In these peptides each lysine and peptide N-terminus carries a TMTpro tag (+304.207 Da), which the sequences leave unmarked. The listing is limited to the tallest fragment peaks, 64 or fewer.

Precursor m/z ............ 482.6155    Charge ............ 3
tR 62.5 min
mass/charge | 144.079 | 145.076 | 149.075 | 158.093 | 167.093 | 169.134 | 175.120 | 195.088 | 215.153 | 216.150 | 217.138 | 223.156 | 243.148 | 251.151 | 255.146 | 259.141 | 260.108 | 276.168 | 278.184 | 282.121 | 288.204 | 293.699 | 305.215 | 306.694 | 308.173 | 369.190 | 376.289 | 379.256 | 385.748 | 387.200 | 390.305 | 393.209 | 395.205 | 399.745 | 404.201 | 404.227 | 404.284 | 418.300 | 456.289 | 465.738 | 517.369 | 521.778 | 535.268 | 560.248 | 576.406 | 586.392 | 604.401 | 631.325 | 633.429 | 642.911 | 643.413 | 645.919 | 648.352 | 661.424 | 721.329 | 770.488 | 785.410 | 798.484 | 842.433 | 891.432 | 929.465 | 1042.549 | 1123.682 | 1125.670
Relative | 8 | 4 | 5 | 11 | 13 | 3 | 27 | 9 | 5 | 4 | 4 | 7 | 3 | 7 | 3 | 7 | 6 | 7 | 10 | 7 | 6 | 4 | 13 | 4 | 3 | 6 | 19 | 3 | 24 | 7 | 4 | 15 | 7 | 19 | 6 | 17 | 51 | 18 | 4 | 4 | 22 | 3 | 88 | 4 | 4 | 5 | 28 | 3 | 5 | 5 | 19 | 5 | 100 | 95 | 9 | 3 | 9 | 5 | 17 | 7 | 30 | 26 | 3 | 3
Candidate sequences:
* VLSGHLMQTR (prob. 99%)
Modified residues: only the fixed ones
Mass error: +7.0 ppm
Matched intensity: 81%
Backbone bonds with an ion: 9 of 9
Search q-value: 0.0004
Taxon: Mus musculus
Fragment ions:
y1+ +R	175.12
y2+ +T	276.17
y3+ +Q	404.23
y4+ +M	535.27
y5+ +L	648.35
y6+ +H	785.41
y6++	393.21
y7+ +G	842.43
y8+ +S	929.47
y9+ +L	1042.55
y9++	521.78
b1+ +V	404.28
b2+ +L	517.37
b3+ +S	604.40
b4+ +G	661.42
b5+ +H	798.48
b5++	399.75
b6++ +L	456.29
y1-NH3+	158.09
y2-NH3+	259.14
y3-NH3+	387.20
y5-NH3+	631.33
b3-H2O+	586.39
b4-H2O+	643.41
a1+	376.29
a3+	576.41
a4+	633.43
a5+	770.49
GH-CO internal	167.09
GH internal	195.09
HL-CO internal	223.16
HL internal	251.15
MQ internal	260.11
SGH internal	282.12
GHL internal	308.17
LSGH internal	395.21
cleaved tag	305.22

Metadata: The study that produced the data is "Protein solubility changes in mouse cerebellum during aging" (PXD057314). Source organism: Mus musculus. Sample conditions: run type: fraction series; material: cerebellum; fraction: 20. Proteolysis: trypsin. Instrument: Orbitrap Exploris 480, HCD.